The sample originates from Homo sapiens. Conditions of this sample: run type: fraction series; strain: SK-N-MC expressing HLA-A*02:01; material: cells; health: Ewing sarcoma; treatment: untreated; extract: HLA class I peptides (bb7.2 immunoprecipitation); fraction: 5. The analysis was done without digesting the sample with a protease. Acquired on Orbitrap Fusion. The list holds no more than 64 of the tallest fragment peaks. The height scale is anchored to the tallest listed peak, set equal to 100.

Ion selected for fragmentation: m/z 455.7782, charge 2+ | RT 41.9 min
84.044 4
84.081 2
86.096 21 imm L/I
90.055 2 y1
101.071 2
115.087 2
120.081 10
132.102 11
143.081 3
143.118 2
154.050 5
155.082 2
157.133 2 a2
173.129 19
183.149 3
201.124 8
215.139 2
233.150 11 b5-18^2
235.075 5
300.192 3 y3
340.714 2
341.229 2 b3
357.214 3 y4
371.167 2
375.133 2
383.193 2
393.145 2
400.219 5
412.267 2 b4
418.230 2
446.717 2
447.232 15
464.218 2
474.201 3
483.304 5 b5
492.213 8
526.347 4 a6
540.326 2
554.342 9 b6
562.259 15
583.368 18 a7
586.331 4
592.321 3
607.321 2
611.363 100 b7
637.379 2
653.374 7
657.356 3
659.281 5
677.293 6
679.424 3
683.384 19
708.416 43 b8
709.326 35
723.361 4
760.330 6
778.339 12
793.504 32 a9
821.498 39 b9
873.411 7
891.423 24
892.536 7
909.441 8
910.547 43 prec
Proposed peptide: ALRAAAGPLA
ID confidence: confident
Modifications: none | Share of listed intensity explained: 53% | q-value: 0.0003 | From protein: Neuropeptide W (NPW, Q8N729) | Protein's organism: Homo sapiens | Residues whose order the peaks leave open: A1-R3
Another precursor seems to contribute: SM(ox)TGVGQTL (2+), giving y1 132.102, b2 235.075, b4 393.145, y4 418.230, b5 492.213, b7 677.293, b8 778.339